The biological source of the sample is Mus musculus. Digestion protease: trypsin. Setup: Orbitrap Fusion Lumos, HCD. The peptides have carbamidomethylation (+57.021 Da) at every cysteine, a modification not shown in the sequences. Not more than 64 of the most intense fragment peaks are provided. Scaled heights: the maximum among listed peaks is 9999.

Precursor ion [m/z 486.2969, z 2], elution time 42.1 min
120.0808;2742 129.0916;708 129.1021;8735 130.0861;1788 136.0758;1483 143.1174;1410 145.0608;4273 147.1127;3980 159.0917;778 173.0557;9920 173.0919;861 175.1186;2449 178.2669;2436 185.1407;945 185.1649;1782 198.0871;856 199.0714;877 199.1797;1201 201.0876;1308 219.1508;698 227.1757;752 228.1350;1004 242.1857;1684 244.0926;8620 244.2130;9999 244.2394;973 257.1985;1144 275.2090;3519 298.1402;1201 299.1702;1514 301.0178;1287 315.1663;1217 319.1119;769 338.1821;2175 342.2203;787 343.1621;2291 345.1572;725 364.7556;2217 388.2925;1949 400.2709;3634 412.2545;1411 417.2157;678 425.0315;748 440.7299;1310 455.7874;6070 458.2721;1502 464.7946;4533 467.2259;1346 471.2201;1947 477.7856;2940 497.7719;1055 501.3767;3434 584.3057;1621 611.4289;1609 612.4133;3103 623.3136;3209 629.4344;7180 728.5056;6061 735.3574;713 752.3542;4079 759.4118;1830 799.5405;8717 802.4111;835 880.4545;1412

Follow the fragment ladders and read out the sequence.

With a charge of 2+, the precursor at m/z 486.2969 amounts to 970.579 Da as a neutral molecule.

y-ion ladder, read starting at the C-terminus, from H2O plus a proton (19.018):
y1 147.1127: +128.0949 = K
y2 275.2090: +128.0963 = K
y3 388.2925: +113.0835 = L/I
y4 501.3767: +113.0842 = L/I
y5 629.4344: +128.0577 = Q
y6 728.5056: +99.0712 = V
y7 799.5405: +71.0349 = A
End of the y ladder to MH+: 172.05 = possibly D + G

b series | from N-terminus | start H+ (1.007):
b 173.0557: +172.0484 = possibly D + G
b 244.0926: +71.0369 = A
b 343.1621: +99.0695 = V
b 471.2201: +128.0580 = Q
b 584.3057: +113.0856 = L/I
MH+ minus water minus the last b ion: 369.27 = residues not identified by this step

The steps fix [gap 172.0484]AVQLLKK, where a mass stands for residues that they leave open. I and L are not distinguished.

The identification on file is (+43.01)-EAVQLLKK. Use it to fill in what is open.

172.0484: (+43.01)-E, 172.048 by calculation
The whole peptide comes to 970.581 Da, against 970.579 measured.

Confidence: high
Peak assignments: y1-18 129.1021, y1-17 130.0861, a1 145.0608, y1 147.1127, b1 173.0557, internal-LL-28 199.1797, internal-LL 227.1757, internal-VQ 228.1350, internal-LK 242.1857, b2 244.0926, y2-18 257.1985, y2 275.2090, internal-AVQ 299.1702, a3 315.1663, b3 343.1621, y6^2+ 364.7556, y3 388.2925, y7^2+ 400.2709, internal-AVQL 412.2545, b4 471.2201, prec-17^2+ 477.7856, y4 501.3767, b5 584.3057, y5-17 612.4133, y5 629.4344, y6 728.5056, y7 799.5405